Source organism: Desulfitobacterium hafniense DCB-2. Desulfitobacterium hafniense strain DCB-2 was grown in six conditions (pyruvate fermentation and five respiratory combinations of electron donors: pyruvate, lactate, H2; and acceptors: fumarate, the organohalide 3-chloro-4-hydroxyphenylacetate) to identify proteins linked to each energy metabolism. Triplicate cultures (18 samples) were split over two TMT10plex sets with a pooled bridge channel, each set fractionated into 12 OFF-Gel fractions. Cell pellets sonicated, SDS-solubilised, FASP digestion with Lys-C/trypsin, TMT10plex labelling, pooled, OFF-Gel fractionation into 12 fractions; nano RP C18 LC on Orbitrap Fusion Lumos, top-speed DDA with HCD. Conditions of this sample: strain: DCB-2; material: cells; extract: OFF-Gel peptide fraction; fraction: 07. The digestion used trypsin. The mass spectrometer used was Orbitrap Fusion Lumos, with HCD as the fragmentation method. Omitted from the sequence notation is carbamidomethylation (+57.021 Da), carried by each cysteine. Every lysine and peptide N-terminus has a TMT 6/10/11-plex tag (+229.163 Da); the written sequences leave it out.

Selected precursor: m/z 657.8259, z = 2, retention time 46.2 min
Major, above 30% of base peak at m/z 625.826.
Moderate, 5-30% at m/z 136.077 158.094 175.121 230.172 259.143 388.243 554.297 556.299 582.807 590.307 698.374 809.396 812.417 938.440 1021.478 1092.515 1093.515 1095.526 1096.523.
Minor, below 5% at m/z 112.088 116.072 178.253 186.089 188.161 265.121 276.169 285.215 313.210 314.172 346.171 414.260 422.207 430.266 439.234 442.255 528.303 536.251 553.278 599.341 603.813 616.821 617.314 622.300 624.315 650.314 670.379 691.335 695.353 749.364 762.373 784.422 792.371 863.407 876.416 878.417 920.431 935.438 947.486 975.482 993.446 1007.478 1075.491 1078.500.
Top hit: M(ox)ENAANYTR
Assignment confidence: confident, 99%
Mods: oxidation on M1
Monoisotopic mass: 1313.6237 Da
Error: +10.3 ppm
Share of listed intensity explained: 57%
Cleavages seen: 8 of 8
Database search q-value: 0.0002
Source protein: Ribosomal RNA small subunit methyltransferase A (rsmA, B8FY38)
Observed mass: 1313.637 Da
Stretches of unproven order: none
Identified fragments: 112.09 (Imm-R-17), 136.08 (Imm-Y), 158.09 (y_1-17), 175.12 (y_1), 230.17 (tag ion), 259.14 (y_2-17), 276.17 (y_2), 422.21 (y_3-17), 439.23 (y_3), 442.26 (b_2-64), 536.25 (y_4-17), 553.28 (y_4), 556.30 (b_3-64), 624.32 (y_5), 625.83 (p-64(2+)), 691.34 (b_4), 695.35 (y_6), 698.37 (b_5-64), 762.37 (b_5), 792.37 (y_7-17), 809.40 (y_7), 812.42 (b_6-64), 876.42 (b_6), 920.43 (y_8-18), 938.44 (y_8), 975.48 (b_7-64), 1021.48 (b_7-18)